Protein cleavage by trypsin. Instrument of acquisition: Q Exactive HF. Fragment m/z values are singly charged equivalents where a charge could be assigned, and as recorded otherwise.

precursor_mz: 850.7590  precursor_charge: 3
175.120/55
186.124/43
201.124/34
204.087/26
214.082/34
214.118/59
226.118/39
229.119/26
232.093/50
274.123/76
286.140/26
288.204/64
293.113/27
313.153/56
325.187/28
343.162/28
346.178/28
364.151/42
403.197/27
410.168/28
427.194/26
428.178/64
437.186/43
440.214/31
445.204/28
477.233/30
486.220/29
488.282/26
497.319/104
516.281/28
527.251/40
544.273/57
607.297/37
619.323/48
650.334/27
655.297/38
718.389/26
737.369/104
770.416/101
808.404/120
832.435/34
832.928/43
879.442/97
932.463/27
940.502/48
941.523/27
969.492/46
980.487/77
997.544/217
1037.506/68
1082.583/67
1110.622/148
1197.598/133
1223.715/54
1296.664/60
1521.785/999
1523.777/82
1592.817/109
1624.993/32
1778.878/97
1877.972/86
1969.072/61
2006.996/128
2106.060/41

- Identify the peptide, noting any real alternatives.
  SGSVNVEVDAAPQVDLNHVMAEIR (0.99)

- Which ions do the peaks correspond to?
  {"1521.785": "y(13)", "1197.598": "y(10)", "2006.996": "y(18)", "1592.817": "y(14)", "1778.878": "y(16)", "1877.972": "y(17)", "1082.583": "y(9)", "428.178": "b(5)-NH3", "288.204": "y(2)", "1296.664": "y(11)", "214.118": "internal-VN", "544.273": "b(6)", "313.153": "b(4)-H2O", "175.120": "y(1)", "232.093": "b(3)", "619.323": "y(5)", "969.492": "y(8)", "186.124": "internal-VN-CO", "2106.060": "y(19)", "527.251": "b(6)-NH3", "226.118": "internal-PQ", "655.297": "b(7)-H2O", "214.082": "b(3)-H2O", "201.124": "internal-VE-CO", "832.435": "y(15)^2", "440.214": "internal-PQVD", "445.204": "b(5)", "325.187": "internal-PQV", "343.162": "internal-NVE", "516.281": "a(6)", "427.194": "b(5)-H2O", "488.282": "y(4)", "718.389": "y(6)", "286.140": "internal-VDA", "229.119": "internal-VE"}

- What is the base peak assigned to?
  The ion y(13) gives the peak at m/z 1521.785; it corresponds to the last 13 residues (PQVDLNHVMAEIR), charge 1+.

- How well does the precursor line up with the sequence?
  The calculated value is m/z 850.7587, and the resulting error is +0.3 ppm.

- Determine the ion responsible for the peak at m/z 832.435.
  Peak m/z 832.435 -> y(15)^2: the last 15 residues (AAPQVDLNHVMAEIR), charge 2+.